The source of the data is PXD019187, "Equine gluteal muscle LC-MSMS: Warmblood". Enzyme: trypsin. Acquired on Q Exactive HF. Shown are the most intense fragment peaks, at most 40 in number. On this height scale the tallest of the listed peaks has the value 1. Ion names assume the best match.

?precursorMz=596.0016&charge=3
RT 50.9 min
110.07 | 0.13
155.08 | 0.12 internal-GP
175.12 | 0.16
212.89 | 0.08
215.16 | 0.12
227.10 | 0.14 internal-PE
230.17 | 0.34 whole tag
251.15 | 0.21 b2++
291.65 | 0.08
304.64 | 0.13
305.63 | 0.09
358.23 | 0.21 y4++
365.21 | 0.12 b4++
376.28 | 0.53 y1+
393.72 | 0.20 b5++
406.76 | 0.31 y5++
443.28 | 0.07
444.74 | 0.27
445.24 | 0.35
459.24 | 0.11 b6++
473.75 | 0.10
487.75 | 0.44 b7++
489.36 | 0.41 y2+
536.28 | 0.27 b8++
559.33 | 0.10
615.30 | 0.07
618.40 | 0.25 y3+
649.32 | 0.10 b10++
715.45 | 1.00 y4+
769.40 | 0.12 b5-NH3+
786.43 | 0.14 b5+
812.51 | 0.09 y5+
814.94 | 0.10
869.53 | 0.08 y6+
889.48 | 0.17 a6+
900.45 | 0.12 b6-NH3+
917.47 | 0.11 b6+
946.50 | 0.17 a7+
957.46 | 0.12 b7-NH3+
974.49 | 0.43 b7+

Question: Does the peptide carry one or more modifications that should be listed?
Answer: Yes, it bears a TMT 6/10/11-plex tag on the N-terminus and a TMT 6/10/11-plex tag on K12.

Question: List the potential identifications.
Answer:
#1 [TMT6plex]-RDVEGMGPPEIK[TMT6plex] - 99%

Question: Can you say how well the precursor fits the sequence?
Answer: Calculation gives m/z 596.0026, hence an error of -1.7 ppm.

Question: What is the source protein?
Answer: Ryanodine receptor 1 (RYR1, A0A3Q2ID92), residues 329 to 340; it is shared, with other genes numbering 2.

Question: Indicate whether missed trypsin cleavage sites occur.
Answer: 1 altogether: after R1.